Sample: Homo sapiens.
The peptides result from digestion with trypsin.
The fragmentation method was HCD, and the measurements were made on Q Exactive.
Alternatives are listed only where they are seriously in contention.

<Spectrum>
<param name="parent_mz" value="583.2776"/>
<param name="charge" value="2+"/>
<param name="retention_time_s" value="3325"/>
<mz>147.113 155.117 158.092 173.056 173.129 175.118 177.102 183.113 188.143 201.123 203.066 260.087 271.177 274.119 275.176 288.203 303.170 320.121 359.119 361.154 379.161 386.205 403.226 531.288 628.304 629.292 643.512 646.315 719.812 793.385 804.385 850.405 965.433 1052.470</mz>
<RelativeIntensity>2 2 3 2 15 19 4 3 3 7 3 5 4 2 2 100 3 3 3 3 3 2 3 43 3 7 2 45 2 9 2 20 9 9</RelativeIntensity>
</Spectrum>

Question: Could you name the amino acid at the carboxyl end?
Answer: That is arginine (R).

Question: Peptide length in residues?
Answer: Length: 11 residues.

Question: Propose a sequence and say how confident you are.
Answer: LSDGDMTSALR - 99%

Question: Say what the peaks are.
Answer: y1-NH3 = 158.09 | DG internal = 173.06 | a2 = 173.13 | y1 = 175.12 | b2-H2O = 183.11 | b2 = 201.12 | SD internal = 203.07 | SDG internal = 260.09 | y2-NH3 = 271.18 | y2 = 288.20 | y7 = 793.39 | y8 = 850.41 | y9 = 965.43 | y10 = 1052.47

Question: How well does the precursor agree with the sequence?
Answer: Theoretical m/z 583.2795; mass error -3.3 ppm.

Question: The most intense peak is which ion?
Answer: Peak m/z 288.203 -> y2: the last 2 residues (LR), charge 1+.

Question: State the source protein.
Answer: ATR-interacting protein (ATRIP, Q8WXE1), residues 517 to 527.

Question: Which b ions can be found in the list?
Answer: b2.